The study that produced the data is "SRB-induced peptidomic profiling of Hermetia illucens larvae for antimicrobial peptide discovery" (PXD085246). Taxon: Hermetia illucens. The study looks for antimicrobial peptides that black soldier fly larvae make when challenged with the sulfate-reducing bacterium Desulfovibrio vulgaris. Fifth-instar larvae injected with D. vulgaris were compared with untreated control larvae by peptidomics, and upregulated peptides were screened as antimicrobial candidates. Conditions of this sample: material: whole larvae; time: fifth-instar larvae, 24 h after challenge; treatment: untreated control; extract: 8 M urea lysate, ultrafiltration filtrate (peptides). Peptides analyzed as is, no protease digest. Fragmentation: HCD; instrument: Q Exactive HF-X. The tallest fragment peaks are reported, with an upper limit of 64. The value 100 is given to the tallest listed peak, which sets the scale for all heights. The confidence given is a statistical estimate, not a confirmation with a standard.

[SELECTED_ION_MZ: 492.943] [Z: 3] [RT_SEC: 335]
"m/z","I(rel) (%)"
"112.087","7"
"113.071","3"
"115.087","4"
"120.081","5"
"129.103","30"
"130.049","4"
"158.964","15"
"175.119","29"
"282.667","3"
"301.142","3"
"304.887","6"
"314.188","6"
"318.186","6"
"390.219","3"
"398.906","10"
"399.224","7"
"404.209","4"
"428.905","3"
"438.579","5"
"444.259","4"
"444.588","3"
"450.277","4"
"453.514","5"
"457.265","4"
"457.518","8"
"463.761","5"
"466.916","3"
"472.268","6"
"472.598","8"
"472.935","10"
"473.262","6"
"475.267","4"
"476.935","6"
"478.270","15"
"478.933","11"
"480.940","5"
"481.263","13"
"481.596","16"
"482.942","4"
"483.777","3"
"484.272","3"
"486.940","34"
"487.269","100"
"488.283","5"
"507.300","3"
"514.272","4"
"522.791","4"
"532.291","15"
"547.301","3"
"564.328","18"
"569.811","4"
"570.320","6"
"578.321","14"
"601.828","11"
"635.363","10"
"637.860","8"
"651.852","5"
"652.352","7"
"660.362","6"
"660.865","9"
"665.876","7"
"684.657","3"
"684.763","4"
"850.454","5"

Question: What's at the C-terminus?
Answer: Arginine (R)

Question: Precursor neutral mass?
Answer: Mass (neutral) 1475.807 Da, computed as (m/z − 1.00728) × 3.

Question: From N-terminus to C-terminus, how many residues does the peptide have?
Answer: 14 residues long.

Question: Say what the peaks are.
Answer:
y1 175.12
y3 450.28
y4 507.30
y5 564.33
y5++ 282.67
y6 635.36
y6++ 318.19
y9 850.45
y11++ 532.29
b1 130.05
b5++ 314.19
b11++ 514.27
b12++ 578.32
b13++ 651.85
y5-NH3 547.30
y12-NH3++ 601.83
y13-NH3++ 665.88
b12-NH3++ 569.81
parent-H2O+++ 486.94
parent-NH3+++ 487.27
immonium R-NH3 112.09
immonium F 120.08
b13++ isotope 652.35

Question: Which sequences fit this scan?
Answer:
* (ac)-SKRGRGGTAGGKFR: 99%